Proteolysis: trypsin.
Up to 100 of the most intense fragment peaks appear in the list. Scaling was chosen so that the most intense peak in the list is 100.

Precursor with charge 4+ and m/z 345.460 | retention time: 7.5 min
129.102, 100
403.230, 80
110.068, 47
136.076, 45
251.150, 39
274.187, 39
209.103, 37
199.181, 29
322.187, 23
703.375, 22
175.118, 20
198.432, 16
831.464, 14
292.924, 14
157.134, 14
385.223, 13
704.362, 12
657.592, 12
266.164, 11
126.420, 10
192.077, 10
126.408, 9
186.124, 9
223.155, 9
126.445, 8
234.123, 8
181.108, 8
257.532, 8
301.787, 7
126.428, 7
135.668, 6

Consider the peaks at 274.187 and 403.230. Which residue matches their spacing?
The gap is 129.043, which matches glutamate (E), residue mass 129.043.

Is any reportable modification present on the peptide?
None to report.

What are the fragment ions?
175.118 = y1+, 274.187 = y2+, 403.230 = y3+, 266.164 = y4++, 703.375 = y6+, 831.464 = y7+, 385.223 = y3-H2O+, 199.181 = a2+, 181.108 = internal AH-CO, 186.124 = internal GK, 209.103 = internal AH, 223.155 = internal HL-CO, 251.150 = internal HL, 322.187 = internal LAH, 110.068 = imm H

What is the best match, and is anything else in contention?
ILAHLKDGKEVR, high

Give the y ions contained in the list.
y1, y2, y3, y4, y6 and y7.

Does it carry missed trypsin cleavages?
Yes, 2: after K6 and K9.

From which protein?
Obg-like ATPase 1 (SMACR_04940, A0A8S8ZFH1), residues 399 to 410.

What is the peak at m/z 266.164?
The signal at m/z 266.164 corresponds to y4++, namely the last 4 residues (KEVR), charge 2+.